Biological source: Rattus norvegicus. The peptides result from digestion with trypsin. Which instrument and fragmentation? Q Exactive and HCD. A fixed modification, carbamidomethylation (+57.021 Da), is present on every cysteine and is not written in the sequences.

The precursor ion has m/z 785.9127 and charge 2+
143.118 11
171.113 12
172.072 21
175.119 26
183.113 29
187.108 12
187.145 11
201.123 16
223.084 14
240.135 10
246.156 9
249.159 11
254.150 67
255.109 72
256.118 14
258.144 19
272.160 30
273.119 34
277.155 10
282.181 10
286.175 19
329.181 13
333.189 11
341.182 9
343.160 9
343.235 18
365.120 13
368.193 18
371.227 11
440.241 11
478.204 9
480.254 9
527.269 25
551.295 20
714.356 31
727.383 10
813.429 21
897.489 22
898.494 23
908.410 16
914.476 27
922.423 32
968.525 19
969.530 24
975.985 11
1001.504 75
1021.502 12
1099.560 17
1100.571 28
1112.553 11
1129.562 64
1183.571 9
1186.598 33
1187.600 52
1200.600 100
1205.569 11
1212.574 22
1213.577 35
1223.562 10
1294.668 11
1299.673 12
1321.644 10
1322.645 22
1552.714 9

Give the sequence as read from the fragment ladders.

The precursor, m/z 785.9127 with charge state 2+, has neutral mass 1569.811 Da.

Stepping through the y ions from the C-terminus, beginning from water plus a proton (19.018):
y1 175.119: +156.101 = R
y2 246.156: +71.037 = A
y3 333.189: +87.033 = S
y4 480.254: +147.065 = F
y5 551.295: +71.041 = A
y6 714.356: +163.061 = Y
y7 813.429: +99.073 = V
y8 914.476: +101.047 = T
y9 1001.504: +87.028 = S
y10 1129.562: +128.058 = Q
y11 1200.600: +71.038 = A
y12 1299.673: +99.073 = V
From the last y ion to the whole peptide (MH+): 271.15 = a gap that could be D + R

Reading the b ions from the N-terminus, with a proton (1.007) as the start:
b2 201.123: +200.116 = a gap that could be L/I + S, or T + V
b3 272.160: +71.037 = A
b4 371.227: +99.067 = V

These steps get as far as <200.116>AVAQSTVYAFSAR, leaving the gaps open.

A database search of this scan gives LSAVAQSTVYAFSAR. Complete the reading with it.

200.116 = LS (calculated 200.116)
The whole peptide comes to 1569.815 Da, against 1569.811 measured.

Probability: 99%
Identified fragments: 143.12 [AV-CO internal] | 171.11 [AV internal] | 175.12 [y1] | 183.11 [b2-H2O] | 201.12 [b2] | 240.14 [SAV-H2O internal] | 246.16 [y2] | 254.15 [b3-H2O] | 258.14 [SAV internal] | 272.16 [b3] | 329.18 [SAVA internal] | 333.19 [y3] | 343.24 [a4] | 371.23 [b4] | 480.25 [y4] | 551.30 [y5] | 714.36 [y6] | 813.43 [y7] | 914.48 [y8] | 1001.50 [y9] | 1129.56 [y10] | 1183.57 [y11-NH3] | 1200.60 [y11] | 1299.67 [y12]